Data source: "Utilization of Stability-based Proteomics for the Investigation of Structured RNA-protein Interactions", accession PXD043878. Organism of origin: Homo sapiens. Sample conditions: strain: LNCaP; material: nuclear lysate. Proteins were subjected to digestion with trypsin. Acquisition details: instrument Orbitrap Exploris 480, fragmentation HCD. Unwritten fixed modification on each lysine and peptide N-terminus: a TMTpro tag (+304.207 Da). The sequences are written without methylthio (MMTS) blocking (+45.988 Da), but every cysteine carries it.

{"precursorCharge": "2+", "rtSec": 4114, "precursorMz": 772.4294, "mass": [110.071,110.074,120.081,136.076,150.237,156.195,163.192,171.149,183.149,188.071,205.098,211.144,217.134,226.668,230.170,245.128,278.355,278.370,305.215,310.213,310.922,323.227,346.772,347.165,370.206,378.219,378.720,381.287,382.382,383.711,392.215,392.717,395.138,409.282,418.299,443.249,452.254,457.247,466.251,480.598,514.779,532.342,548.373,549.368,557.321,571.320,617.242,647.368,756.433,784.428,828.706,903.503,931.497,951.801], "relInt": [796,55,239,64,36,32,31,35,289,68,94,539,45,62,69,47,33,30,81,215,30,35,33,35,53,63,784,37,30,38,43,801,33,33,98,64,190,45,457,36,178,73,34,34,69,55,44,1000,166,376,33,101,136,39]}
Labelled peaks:
- 110.071: imm H
- 120.081: imm F
- 183.149: int. PL-CO
- 205.098: y1
- 211.144: int. PL
- 217.134: int. FP-CO
- 245.128: int. FP
- 305.215: intact tag
- 310.213: int. PLV
- 409.282: int. PLVV
- 418.299: b1
- 457.247: b5-H2O++
- 466.251: b5++
- 514.779: b6++
- 532.342: b2
- 571.320: b7++
- 647.368: b3
- 756.433: a4
- 784.428: b4
- 903.503: a5
- 931.497: b5
Leading candidate: LNDHFPLVVW - 99%
Theoretical neutral mass: 1542.8519 Da
Precursor error: -5.0 ppm
Intensity explained: 62%
Bond coverage: 8 of 9
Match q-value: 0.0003
From protein: Fumarate hydratase, mitochondrial (FH, P07954)
Residues: 132-141
Precursor neutral mass: 1542.844 Da